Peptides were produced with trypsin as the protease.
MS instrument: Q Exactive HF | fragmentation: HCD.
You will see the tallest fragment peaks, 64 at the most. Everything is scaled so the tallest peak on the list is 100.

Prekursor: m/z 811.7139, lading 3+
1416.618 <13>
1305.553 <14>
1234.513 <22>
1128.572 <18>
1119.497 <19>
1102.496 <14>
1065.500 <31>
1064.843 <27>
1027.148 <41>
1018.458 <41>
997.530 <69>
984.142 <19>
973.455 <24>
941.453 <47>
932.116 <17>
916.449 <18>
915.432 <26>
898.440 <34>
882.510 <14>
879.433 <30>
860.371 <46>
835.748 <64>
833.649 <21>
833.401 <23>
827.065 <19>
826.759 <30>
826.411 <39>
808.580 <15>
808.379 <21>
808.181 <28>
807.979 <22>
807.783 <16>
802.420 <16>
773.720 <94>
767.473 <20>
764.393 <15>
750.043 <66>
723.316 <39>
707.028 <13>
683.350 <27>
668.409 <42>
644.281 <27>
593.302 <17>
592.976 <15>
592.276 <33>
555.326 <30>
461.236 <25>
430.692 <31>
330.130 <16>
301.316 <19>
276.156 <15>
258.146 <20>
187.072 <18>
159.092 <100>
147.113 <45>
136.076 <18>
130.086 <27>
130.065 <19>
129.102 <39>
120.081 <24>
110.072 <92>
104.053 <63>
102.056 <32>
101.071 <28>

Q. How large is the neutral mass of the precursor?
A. The m/z less the proton mass (1.00728), all multiplied by 3, is 2432.120 Da.

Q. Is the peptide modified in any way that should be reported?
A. No modifications to list.

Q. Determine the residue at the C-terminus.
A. Lysine, i.e. K.

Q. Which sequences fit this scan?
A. DRVAILVDDMADTCGTICHAADK
Confidence in the match: very high

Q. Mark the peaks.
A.
- y_1, 147.113
- y_6, 644.281
- y_9, 915.432
- y_10, 1018.458
- y_11, 1119.497
- y_12, 1234.513
- y_13, 1305.553
- b_5, 555.326
- b_6, 668.409
- b_7, 767.473
- b_8, 882.510
- b_9, 997.530
- b_10, 1128.572
- y_1-H2O, 129.102
- y_1-NH3, 130.086
- int. VDD, 330.130
- immonium M, 104.053
- immonium H, 110.072

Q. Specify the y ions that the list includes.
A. y1, y6, y9, y10, y11, y12 and y13.

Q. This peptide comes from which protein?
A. Ribose-phosphate pyrophosphokinase 1 (Prps1, Q9D7G0), residues 213 to 235 (other genes whose proteins hold it: 2).